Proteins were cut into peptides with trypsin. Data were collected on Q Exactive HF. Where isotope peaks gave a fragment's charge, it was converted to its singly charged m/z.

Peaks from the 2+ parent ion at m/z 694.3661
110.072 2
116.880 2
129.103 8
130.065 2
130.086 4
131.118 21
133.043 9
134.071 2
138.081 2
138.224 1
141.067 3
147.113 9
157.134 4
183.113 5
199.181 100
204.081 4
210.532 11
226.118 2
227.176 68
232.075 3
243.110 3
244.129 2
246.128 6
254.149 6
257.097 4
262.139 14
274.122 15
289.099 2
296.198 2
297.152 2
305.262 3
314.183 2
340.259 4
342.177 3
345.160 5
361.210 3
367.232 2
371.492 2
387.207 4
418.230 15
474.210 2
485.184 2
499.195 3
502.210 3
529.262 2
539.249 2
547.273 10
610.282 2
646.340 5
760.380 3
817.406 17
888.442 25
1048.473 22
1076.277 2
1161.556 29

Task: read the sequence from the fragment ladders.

The uncharged mass of the precursor at m/z 694.3661 (2+) is 1386.718 Da.

y ions: C-terminus first, starting mass water plus a proton (19.018):
y1 147.113: +128.095 = K
y2 262.139: +115.026 = D
y3 361.210: +99.071 = V
y4 418.230: +57.020 = G
y5 547.273: +129.043 = E
y6 646.340: +99.067 = V
y7 760.380: +114.040 = N
y8 817.406: +57.026 = G
y9 888.442: +71.036 = A
y10 1048.473: +160.031 = C(+57.02)
y11 1161.556: +113.083 = L/I
Gap between the last y ion and the whole peptide (MH+): 226.17 = a gap consistent with L/I + L/I

From the N-terminus, the b series, with one proton (1.007) as its origin:
b2 227.176: +226.169 = a gap consistent with L/I + L/I
b3 340.259: +113.083 = L/I

From these steps alone: <226.169>LC(+57.02)AGNVEGVDK. Each L may be isoleucine.

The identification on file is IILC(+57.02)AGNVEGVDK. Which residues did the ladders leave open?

II accounts for the 226.169 gap (calc. 226.168).
Total: 1386.718 Da calculated, 1386.718 Da from the precursor.

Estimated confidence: 99%
Annotated peaks:
129.103: y1-H2O
130.086: y1-NH3
133.043: imm C(cam)
147.113: y1
199.181: a2
204.081: int(C(+57.02)A-CO)
227.176: b2
232.075: int(C(+57.02)A)
243.110: int(AGN)
244.129: y2-H2O
246.128: int(LC(+57.02)-CO)
262.139: y2
274.122: int(LC(+57.02))
289.099: int(C(+57.02)AG)
340.259: b3
342.177: int(AGNV)
345.160: int(LC(+57.02)A)
361.210: y3
387.207: int(ILC(+57.02))
418.230: y4
529.262: y5-H2O
547.273: y5
646.340: y6
760.380: y7
817.406: y8
888.442: y9
1048.473: y10
1161.556: y11